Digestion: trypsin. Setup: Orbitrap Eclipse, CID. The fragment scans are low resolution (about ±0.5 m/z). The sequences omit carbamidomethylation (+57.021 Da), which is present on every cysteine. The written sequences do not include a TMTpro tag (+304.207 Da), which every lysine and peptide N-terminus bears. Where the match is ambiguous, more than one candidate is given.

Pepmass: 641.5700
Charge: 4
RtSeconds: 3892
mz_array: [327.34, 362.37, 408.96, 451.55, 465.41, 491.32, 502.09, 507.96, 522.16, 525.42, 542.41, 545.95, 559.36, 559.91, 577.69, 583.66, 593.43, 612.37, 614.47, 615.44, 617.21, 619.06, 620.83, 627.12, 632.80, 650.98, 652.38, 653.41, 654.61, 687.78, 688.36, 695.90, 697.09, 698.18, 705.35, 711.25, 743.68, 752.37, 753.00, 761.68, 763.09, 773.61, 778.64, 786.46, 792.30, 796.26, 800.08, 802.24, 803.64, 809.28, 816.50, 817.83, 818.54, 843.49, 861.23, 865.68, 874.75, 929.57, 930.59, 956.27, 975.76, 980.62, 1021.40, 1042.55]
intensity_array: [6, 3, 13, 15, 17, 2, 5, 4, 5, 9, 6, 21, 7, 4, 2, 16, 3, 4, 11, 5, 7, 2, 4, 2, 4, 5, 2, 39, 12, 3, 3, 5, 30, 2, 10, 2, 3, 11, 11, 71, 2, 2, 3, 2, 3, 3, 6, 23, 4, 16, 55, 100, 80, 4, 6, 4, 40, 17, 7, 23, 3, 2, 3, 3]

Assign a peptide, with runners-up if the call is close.
- GYQYILECDHHGGDYK | almost certain, 99%

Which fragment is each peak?
362.37,b_1
408.96,b_4++
451.55,y_1
525.42,b_2
545.95,y_11+++
559.36,y_7++
583.66,y_12+++
614.47,y_2
615.44,y_2 13C
653.41,b_3
697.09,y_9++
705.35,b_15+++
752.37,y_10-H2O++
761.68,y_10++
786.46,y_4
816.50,b_4
817.83,y_11++
843.49,y_5
874.75,y_12++
929.57,b_5
930.59,b_5 13C
956.27,y_13++
975.76,b_14++
980.62,y_6

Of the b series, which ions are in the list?
b1, b2, b3, b4, b5, b14 and b15.

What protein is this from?
Beta-crystallin A1 (Cryba1, P02525), residues 161 to 176 (other genes whose proteins hold it: 1).

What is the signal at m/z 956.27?
Ion y_13++ is the peak at m/z 956.27: the last 13 residues (YILECDHHGGDYK), charge 2+.